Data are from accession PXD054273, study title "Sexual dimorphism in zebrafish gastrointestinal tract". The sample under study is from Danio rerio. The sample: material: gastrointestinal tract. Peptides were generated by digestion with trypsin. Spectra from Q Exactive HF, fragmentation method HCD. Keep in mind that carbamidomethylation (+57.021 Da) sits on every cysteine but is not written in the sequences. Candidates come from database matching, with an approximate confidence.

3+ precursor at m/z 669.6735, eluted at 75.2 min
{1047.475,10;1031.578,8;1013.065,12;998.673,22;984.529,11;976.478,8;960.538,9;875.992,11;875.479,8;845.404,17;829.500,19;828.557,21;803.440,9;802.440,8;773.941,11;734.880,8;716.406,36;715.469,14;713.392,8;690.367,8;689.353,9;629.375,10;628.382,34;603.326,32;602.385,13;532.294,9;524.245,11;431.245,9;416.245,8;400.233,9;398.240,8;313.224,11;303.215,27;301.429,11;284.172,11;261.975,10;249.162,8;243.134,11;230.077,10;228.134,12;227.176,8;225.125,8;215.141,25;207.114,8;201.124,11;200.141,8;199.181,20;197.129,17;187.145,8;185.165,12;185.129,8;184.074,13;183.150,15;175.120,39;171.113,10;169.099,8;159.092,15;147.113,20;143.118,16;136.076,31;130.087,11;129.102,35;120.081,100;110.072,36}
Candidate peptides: {"[+42.0106]-ATSDTQKAMAMLIATFHK": 0.99}
Mods: acetylation on the N-terminus | Theoretical neutral mass: 2005.9965 Da | Protein: Protein S100 (icn, Q6XG62) | Species: Danio rerio
Matched peaks:
{1047.475,10 "b10";1031.578,8 "y9";1013.065,12 "unassigned";998.673,22 "unassigned";984.529,11 "unassigned";976.478,8 "unassigned";960.538,9 "y8";875.992,11 "unassigned";875.479,8 "unassigned";845.404,17 "b8";829.500,19 "y7";828.557,21 "unassigned";803.440,9 "unassigned";802.440,8 "unassigned";773.941,11 "unassigned";734.880,8 "unassigned";716.406,36 "y6";715.469,14 "unassigned";713.392,8 "unassigned";690.367,8 "unassigned";689.353,9 "unassigned";629.375,10 "unassigned";628.382,34 "unassigned";603.326,32 "y5";602.385,13 "unassigned";532.294,9 "y4";524.245,11 "b10++";431.245,9 "y3";416.245,8 "unassigned";400.233,9 "unassigned";398.240,8 "unassigned";313.224,11 "unassigned";303.215,27 "unassigned";301.429,11 "unassigned";284.172,11 "y2";261.975,10 "unassigned";249.162,8 "unassigned";243.134,11 "unassigned";230.077,10 "unassigned";228.134,12 "unassigned";227.176,8 "unassigned";225.125,8 "unassigned";215.141,25 "unassigned";207.114,8 "unassigned";201.124,11 "unassigned";200.141,8 "unassigned";199.181,20 "unassigned";197.129,17 "unassigned";187.145,8 "unassigned";185.165,12 "unassigned";185.129,8 "unassigned";184.074,13 "unassigned";183.150,15 "unassigned";175.120,39 "unassigned";171.113,10 "unassigned";169.099,8 "unassigned";159.092,15 "unassigned";147.113,20 "y1";143.118,16 "unassigned";136.076,31 "unassigned";130.087,11 "y1-NH3";129.102,35 "y1-H2O";120.081,100 "immonium F";110.072,36 "immonium H"}
Probable co-eluting peptide: GLGIGIILGSVLVK, 2+, precursor 669.94. Ions: b2 171.113, b3 228.134, b5 398.240, y7 715.469, y8 828.557